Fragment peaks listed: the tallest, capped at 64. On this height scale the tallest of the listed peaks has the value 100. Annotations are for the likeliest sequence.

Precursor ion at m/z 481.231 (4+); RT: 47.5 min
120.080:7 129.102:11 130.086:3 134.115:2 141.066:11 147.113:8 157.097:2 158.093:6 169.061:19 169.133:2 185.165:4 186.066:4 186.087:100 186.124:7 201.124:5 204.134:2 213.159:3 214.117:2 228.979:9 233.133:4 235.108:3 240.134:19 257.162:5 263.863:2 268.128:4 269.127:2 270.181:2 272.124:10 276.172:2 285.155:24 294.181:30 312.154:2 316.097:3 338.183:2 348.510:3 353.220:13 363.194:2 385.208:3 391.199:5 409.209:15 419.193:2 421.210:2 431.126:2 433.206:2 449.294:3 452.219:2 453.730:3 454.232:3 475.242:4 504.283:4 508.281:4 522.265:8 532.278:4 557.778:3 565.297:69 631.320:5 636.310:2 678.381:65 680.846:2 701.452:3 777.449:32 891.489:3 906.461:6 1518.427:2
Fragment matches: 338.18 y2+ +YR, 475.24 y3+ +H, 906.46 y7+, 453.73 y7++, 522.27 y8++ +H, 348.51 y8+++, 557.78 y9++ +A, 631.32 y10++ +F, 421.21 y10+++, 680.85 y11++ +V, 454.23 y11+++, 158.09 y1-NH3+, 169.06 b2-H2O+, 316.10 b3-H2O+, 431.13 b4-H2O+, 120.08 imm(F)
Peptide: EGM(ox)DLVFAHGFNIHYR
Certainty: 90%
Modifications: oxidation on M3
Molecular formula: C87H124N24O24S
Intensity explained: 13%
Cleavages seen: 7 of 15

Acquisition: Digestion enzyme: trypsin. Precursors were fragmented using HCD; instrument: Orbitrap Exploris 480.